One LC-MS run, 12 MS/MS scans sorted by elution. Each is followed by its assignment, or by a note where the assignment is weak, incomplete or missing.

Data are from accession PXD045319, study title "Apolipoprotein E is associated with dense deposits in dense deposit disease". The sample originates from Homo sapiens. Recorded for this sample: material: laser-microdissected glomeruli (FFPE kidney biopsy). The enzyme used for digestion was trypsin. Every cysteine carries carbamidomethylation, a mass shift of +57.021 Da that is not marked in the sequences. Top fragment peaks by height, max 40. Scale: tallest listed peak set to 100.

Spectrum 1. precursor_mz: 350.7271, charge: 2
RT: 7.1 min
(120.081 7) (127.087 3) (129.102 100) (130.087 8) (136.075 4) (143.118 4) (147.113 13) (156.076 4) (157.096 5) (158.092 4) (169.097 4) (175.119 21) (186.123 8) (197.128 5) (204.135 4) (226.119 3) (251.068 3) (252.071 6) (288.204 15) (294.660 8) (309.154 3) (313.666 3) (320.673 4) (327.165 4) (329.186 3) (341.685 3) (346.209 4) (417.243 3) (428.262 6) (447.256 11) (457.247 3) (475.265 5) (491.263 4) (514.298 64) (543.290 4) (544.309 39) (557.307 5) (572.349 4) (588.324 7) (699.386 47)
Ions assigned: 175.12 y1 +R, 288.20 y2 +L, 572.35 y6, 186.12 b2 +KG, 158.09 y1-NH3, 169.10 b2-NH3
Hits:
1. KGVAGLR (fairly confident)
Chemical formula: C30H57N11O8 | Error: +0.7 ppm | Protein's organism: Homo sapiens | Neutral mass: 699.440 Da

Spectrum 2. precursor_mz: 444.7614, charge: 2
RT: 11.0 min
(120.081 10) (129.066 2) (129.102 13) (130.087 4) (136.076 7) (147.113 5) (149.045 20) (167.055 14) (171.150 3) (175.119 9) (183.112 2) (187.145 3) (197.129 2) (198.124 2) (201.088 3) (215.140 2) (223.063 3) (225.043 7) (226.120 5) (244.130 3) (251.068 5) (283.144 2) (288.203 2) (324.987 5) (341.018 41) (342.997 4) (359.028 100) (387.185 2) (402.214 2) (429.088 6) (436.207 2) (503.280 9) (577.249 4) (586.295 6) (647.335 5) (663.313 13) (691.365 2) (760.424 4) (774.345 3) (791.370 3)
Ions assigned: 175.12 y1 +R, 647.34 y5, 760.42 y6 +L
Hits:
1. KLLETER (fairly confident)
Chemical formula: C38H69N11O13 | Error: +0.7 ppm | Neutral mass: 887.508 Da

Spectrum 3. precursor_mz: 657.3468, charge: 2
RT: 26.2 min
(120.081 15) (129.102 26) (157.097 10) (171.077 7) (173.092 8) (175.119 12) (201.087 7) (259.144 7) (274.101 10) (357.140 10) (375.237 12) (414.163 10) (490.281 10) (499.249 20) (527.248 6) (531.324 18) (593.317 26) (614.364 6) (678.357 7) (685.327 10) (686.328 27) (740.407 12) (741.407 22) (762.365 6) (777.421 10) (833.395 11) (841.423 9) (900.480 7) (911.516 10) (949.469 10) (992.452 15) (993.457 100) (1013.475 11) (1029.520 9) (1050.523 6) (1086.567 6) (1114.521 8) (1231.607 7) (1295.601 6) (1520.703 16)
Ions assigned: 175.12 y1 +R, 593.32 y5, 900.48 y8 +GHI, 1086.57 y9 +W
Hits:
1. LNWGHIPSHPR (fairly confident)
Chemical formula: C60H88N20O14 | Error: +0.1 ppm | Protein's organism: Homo sapiens | Neutral mass: 1312.679 Da

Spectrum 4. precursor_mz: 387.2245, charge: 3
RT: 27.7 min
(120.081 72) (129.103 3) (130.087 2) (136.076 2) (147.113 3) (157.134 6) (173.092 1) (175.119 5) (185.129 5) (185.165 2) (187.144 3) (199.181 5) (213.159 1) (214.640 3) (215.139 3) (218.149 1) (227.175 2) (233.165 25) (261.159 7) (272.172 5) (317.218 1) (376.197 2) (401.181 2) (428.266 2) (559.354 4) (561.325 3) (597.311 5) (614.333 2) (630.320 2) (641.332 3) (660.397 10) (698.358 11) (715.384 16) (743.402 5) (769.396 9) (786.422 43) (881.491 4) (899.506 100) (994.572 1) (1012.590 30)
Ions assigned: 175.12 y1 +R, 272.17 y2 +P, 214.64 y3²⁺ +R, 614.33 y5 +GE, 715.38 y6 +T, 786.42 y7 +A, 899.51 y8 +I, 1012.59 y9 +L, 261.16 b2 +FL, 597.31 y5-NH3, 698.36 y6-NH3, 769.40 y7-NH3, 881.49 y8-H2O, 994.57 y9-H2O, 233.17 a2, 157.13 int. IA-CO, 173.09 int. AT, 185.13 int. IA, 199.18 int. LI-CO, 227.18 int. LI, 120.08 imm(F)
Hits:
1. FLIATGERPR (confident)
Chemical formula: C52H86N16O14 | Error: +0.6 ppm | Protein's organism: Homo sapiens | Neutral mass: 1158.652 Da

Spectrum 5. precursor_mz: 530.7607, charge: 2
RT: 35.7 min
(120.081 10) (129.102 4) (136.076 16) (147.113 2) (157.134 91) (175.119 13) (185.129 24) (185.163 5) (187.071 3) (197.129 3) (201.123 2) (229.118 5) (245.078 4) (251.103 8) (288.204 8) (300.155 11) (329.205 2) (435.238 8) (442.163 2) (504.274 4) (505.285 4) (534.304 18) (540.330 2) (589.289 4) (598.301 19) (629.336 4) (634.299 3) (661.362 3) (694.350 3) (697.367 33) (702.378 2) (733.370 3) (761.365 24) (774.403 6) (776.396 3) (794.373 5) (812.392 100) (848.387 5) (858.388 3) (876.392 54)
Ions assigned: 175.12 y1 +R, 288.20 y2 +L, 435.24 y3 +M(+15.99), 598.30 y4 +Y, 761.37 y5 +Y, 876.39 y6 +D, 185.13 b2 +AL, 300.16 b3 +D, 534.30 y4-CH4SO, 697.37 y5-CH4SO, 812.39 y6-CH4SO, 858.39 y6-H2O, 157.13 a2, 201.12 int. LD-CO, 229.12 int. LD, 442.16 int. DYY, 136.08 imm(Y)
Hits:
1. ALDYYM(+15.99)LR (confident)
Chemical formula: C48H73N11O14S | Error: +0.9 ppm | Protein's organism: Homo sapiens | Neutral mass: 1059.507 Da

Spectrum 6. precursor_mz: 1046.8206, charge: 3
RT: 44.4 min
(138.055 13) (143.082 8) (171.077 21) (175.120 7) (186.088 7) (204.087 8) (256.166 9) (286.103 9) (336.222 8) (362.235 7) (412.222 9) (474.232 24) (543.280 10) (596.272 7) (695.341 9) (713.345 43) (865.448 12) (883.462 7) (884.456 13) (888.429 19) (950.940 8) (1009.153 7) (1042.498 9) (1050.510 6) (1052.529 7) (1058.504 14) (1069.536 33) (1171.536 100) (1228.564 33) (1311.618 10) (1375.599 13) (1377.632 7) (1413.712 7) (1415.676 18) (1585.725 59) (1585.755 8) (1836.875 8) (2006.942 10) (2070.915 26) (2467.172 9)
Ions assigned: 175.12 y1 +R, 1311.62 y22²⁺, 143.08 b2 +AA, 1042.50 b10
Hits:
1. AANPYVTPNNRYGYQNGASYTWQFEAR (tentative)
Neutral mass: 3137.440 Da

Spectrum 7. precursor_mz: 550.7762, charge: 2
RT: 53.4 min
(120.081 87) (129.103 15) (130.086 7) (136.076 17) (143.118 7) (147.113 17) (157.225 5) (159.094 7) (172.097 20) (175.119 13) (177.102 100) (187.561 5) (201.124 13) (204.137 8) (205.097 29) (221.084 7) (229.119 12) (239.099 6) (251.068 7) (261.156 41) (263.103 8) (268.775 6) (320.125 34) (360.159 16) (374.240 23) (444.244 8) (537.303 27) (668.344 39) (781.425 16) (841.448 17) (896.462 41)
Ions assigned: 147.11 y1 +K, 204.14 y2 +G, 261.16 y3 +G, 374.24 y4 +I, 537.30 y5 +Y, 668.34 y6 +M, 781.43 y7 +L, 896.46 y8 +D, 205.10 b2 +GF, 320.13 b3 +D, 129.10 y1-H2O, 130.09 y1-NH3, 177.10 a2, 201.12 int. DL-CO, 229.12 int. DL, 263.10 int. FD, 360.16 int. DLM, 120.08 imm(F), 136.08 imm(Y)
Hits:
1. GFDLMYIGGK (confident)
Chemical formula: C51H77N11O14S | Error: +0.6 ppm | Protein's organism: Homo sapiens | Neutral mass: 1099.538 Da

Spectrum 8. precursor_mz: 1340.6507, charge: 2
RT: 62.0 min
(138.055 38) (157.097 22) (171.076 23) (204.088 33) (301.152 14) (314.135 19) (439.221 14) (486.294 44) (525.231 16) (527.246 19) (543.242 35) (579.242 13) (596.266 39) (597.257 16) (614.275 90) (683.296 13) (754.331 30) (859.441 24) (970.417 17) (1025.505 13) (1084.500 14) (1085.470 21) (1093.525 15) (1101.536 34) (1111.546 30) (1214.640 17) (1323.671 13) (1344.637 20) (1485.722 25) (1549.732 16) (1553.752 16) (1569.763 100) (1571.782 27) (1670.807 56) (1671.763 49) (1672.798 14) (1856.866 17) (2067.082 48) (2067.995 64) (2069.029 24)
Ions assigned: 486.29 y4, 859.44 y8, 1101.54 y10 +NQ, 1569.76 y14, 1670.81 y15 +T, 314.14 b3 +SPE, 543.24 b5 +TQ, 614.28 b6 +A, 1111.55 b10, 1084.50 y10-NH3, 1025.51 y18-NH3²⁺, 525.23 b5-H2O, 596.27 b6-H2O, 597.26 b6-NH3, 1093.53 b10-H2O, 157.10 a2, 301.15 int. TQA, 527.25 int. PETQA
Hits:
1. SPETQAPLWTPEEINQGAMNPLEK (fairly confident)
Chemical formula: C117H182N30O40S | Error: +0.7 ppm | Protein's organism: Homo sapiens | Neutral mass: 2679.287 Da

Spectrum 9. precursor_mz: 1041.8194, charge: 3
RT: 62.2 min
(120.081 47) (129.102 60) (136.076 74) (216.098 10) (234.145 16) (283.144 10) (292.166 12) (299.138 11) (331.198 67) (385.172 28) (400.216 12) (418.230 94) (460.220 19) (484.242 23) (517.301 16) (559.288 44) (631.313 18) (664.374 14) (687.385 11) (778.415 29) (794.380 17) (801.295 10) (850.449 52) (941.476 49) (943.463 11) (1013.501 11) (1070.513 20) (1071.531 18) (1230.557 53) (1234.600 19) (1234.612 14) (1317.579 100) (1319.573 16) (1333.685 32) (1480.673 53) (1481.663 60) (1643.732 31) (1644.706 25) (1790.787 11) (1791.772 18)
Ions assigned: 234.15 y2 +SK, 331.20 y3 +P, 418.23 y4 +S, 517.30 y5 +V, 664.37 y6 +F, 778.42 y7 +N, 941.48 y8 +Y, 1070.51 y9 +E, 1230.56 y10 +C, 1317.58 y11 +S, 1643.73 y13 +YY, 1790.79 y14 +F, 1480.67 y25²⁺, 292.17 b2 +YK, 850.45 b7, 1234.61 b11, 1333.69 b12 +V, 129.10 y1-H2O, 400.22 y4-H2O, 216.10 int. SQ, 385.17 int. PTGE, 460.22 int. PFSQ, 484.24 int. PTGEV, 559.29 int. PFSQV, 631.31 int. PTGEVF, 120.08 imm(F), 136.08 imm(Y)
Hits:
1. YKPFSQVPTGEVFYYSCEYNFVSPSK (confident)
Chemical formula: C147H203N31O43S | Error: -0.3 ppm | Neutral mass: 3122.436 Da

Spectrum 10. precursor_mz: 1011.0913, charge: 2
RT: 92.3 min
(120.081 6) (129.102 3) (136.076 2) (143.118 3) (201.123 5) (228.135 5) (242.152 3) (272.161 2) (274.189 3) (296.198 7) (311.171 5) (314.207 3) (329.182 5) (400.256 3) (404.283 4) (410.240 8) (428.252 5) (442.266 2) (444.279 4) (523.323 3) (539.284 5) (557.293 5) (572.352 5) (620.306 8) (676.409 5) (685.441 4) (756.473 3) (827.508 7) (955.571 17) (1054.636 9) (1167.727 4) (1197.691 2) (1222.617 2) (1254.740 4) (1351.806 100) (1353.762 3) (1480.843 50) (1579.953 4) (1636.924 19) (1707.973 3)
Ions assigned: 274.19 y2 +VR, 572.35 y5 +GQL, 685.44 y6 +L, 756.47 y7 +A, 827.51 y8 +A, 955.57 y9 +Q, 1054.64 y10 +V, 1167.73 y11 +L, 1254.74 y12 +S, 1351.81 y13 +P, 676.41 y13²⁺, 1480.84 y14 +E, 1636.92 y16 +GV, 1707.97 y17 +A, 201.12 b2 +IS, 314.21 b3 +L, 442.27 b5 +AG, 296.20 b3-H2O, 523.32 b6-H2O, 228.14 int. VQ, 242.15 int. QL, 272.16 int. SLA, 329.18 int. SLAG, 428.25 int. SLVQ
Hits:
1. ISLAGVEPSLVQAALGQLVR (confident)
Chemical formula: C90H157N25O27 | Error: -0.0 ppm | Protein's organism: Homo sapiens | Neutral mass: 2020.168 Da

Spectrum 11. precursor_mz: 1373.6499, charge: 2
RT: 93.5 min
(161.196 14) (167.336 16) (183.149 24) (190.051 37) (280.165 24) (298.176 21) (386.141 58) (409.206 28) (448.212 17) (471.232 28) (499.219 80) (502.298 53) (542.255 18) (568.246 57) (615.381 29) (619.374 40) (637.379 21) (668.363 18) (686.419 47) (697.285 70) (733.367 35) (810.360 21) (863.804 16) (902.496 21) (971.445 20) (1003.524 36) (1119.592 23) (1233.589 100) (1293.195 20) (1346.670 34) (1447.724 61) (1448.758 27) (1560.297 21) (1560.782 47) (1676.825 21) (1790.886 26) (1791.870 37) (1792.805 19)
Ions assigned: 502.30 y4, 615.38 y5 +L, 686.42 y6 +A, 902.50 y8 +SE, 1003.52 y9 +T, 1233.59 y11 +DD, 1346.67 y12 +L, 1447.72 y13 +T, 1560.78 y14 +L, 1790.89 y16 +DD, 386.14 b3 +(+42.01)-MDP, 499.22 b4 +L, 568.25 b5-H2O, 697.29 b6-H2O, 810.36 b7-H2O, 280.17 int. PLS-H2O, 298.18 int. PLS, 668.36 int. PLSELQ
Hits:
1. (+42.01)-MDPLSELQDDLTLDDTSEALNQLK (confident)
Chemical formula: C115H188N28O47S | Error: -1.8 ppm | Protein's organism: Homo sapiens | Neutral mass: 2745.285 Da

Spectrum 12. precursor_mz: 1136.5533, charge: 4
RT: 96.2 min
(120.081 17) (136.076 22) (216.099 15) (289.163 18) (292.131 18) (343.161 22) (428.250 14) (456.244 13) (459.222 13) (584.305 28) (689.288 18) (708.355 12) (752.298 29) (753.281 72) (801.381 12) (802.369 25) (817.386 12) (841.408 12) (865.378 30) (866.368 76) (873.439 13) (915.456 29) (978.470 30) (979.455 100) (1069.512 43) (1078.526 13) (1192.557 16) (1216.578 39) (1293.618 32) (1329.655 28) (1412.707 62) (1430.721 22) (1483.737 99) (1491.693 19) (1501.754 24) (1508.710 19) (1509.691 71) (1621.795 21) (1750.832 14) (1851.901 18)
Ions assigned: 289.16 y2 +NR, 752.30 y6, 865.38 y7 +L, 978.47 y8 +I, 1508.71 y13, 1621.80 y14 +I, 1851.90 y32²⁺, 343.16 b3 +LDN, 456.24 b4 +L, 584.31 b5 +Q, 841.41 b7 +QE, 1069.51 b9 +ID, 1216.58 b10 +F, 1329.66 b11 +L, 1430.72 b12 +T, 1501.75 b13 +A, 801.38 y7-CH4SO, 1491.69 y13-NH3, 1412.71 b12-H2O, 1483.74 b13-H2O, 428.25 a4, 216.10 int. SQ, 292.13 int. YQ, 120.08 imm(F), 136.08 imm(Y)
Hits:
1. LDNLQQEIDFLTALYQAELSQMQTQISETNVILSM(+15.99)DNNR (fairly confident)
Chemical formula: C193H312N52O70S2 | Error: -1.2 ppm | Protein's organism: Homo sapiens | Neutral mass: 4542.184 Da